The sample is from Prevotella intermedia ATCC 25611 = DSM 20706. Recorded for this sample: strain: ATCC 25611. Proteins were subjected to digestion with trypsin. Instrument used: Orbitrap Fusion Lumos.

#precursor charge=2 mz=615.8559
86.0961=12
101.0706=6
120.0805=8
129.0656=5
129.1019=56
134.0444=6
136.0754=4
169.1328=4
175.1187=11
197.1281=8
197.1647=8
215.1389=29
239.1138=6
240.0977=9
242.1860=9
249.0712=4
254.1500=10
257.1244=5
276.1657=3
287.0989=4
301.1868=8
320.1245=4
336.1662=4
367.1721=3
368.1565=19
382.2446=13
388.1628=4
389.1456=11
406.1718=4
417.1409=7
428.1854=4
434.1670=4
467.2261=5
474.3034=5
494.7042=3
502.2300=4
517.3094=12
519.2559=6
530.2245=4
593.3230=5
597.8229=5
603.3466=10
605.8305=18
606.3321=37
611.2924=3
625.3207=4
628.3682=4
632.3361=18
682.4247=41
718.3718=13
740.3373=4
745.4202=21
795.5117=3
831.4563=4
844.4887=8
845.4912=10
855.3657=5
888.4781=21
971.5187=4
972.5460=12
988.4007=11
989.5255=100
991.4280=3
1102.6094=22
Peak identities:
175.12 y1 +R
474.30 y4 +SVI
603.35 y5 +E
718.37 y6 +D
831.46 y7 +L
888.48 y8 +G
989.53 y9 +T
1102.61 y10 +I
242.19 b2 +KI
628.37 b6
971.52 y9-H2O
382.24 b4-H2O
86.10 imm. L/I
Proposed peptide: KITGLDESVIR
Estimated probability: 99%
PTMs: none
Formula: C53H95N15O18
Calculated mass: 1229.6980 Da
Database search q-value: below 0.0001
Precursor neutral mass: 1229.697 Da
Residues the ladder does not order: S8-I10
Probable co-eluting peptide: QQQVIDQLTR/2 at m/z 614.83, with b2 257.12, y2 276.17, y4 517.31, y5 632.34, y6 745.42, y7 844.49, y8 972.55